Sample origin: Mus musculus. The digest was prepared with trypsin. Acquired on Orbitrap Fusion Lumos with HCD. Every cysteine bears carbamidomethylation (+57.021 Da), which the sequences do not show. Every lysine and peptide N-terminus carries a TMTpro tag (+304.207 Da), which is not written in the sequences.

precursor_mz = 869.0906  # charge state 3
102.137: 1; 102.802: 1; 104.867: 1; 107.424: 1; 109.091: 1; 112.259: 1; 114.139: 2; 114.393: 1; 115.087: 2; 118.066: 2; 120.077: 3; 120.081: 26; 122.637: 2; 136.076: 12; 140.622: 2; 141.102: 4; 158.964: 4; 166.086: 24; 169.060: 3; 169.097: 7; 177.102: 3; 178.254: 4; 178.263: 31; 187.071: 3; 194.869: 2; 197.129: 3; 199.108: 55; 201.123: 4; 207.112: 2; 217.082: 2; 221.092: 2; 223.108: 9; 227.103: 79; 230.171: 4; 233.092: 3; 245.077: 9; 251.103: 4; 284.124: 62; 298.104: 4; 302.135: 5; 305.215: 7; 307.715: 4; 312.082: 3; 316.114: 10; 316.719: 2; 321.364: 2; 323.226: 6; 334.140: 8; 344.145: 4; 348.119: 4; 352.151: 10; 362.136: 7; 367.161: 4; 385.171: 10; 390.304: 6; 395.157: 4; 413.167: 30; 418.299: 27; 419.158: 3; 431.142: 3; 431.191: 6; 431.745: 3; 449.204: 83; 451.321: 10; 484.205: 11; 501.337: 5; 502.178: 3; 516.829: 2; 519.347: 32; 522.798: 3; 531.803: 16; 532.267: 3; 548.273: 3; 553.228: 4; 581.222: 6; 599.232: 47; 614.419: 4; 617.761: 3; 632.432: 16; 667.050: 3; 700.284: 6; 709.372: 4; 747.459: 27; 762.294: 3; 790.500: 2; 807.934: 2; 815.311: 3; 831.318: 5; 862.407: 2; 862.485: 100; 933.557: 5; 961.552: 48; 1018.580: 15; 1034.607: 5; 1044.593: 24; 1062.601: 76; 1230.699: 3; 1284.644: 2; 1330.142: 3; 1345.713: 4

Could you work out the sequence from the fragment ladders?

Given a precursor m/z of 869.0906 and a charge of 3+, the neutral mass equals 2604.250 Da.

From a start of water plus a proton (19.018), the y ions read from the C-terminal end:
y1 166.086: +147.068 = F
y2 223.108: +57.022 = G
y3 352.151: +129.043 = E
y4 449.204: +97.053 = P
y5 548.273: +99.069 = V
The whole peptide (MH+) lies 2056.98 above the last y ion, matching residues left unassigned

b-ion ladder, read starting at the N-terminus, from a single proton (1.007):
b1 418.299: +417.292 = L/I with the terminal +304.21
b2 519.347: +101.048 = T
b3 632.432: +113.085 = L/I
b4 747.459: +115.027 = D
b5 862.485: +115.026 = D
b6 961.552: +99.067 = V
b7 1062.601: +101.049 = T
b9 1230.699: +168.098 = perhaps A + P (order unknown)
b10 1345.713: +115.014 = D

Across the two ladders, b 1345.713 to the complement of y 548.273: 712.28 = residues left unassigned

So far the sequence reads LTLDDVT(168.098 Da)D(712.28 Da)VPEGF, with masses in place of the unread parts. L = Leu or Ile.

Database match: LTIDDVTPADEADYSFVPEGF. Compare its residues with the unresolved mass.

168.098 Da is PA, whose residues add up to 168.090.
712.28 Da is EADYSF, whose residues add up to 712.270.
Peptide mass: 2604.244 Da (calculated).

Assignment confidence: secure, 99%
Annotated peaks:
imm F 120.081
imm Y 136.076
int. PA-CO 141.102
y1 166.086
int. PA 169.097
int. AD 187.071
int. VP 197.129
int. TP 199.108
int. VT 201.123
int. DE-CO 217.082
y2 223.108
int. PE 227.103
int. YS-H2O 233.092
int. DE 245.077
int. YS 251.103
int. PAD 284.124
int. ADE-H2O 298.104
intact tag 305.215
int. ADE 316.114
y3-H2O 334.140
int. IDD 344.145
y3 352.151
int. TPAD 385.171
a1 390.304
int. PADE 413.167
b1 418.299
int. DEAD 431.142
y4-H2O 431.191
y4 449.204
int. PADEA 484.205
b2-H2O 501.337
b2 519.347
y5 548.273
int. PADEAD 599.232
b3-H2O 614.419
b3 632.432
b4 747.459
b5 862.485
a6 933.557
b6 961.552
a7 1034.607
b7-H2O 1044.593
b7 1062.601
b9 1230.699
b10 1345.713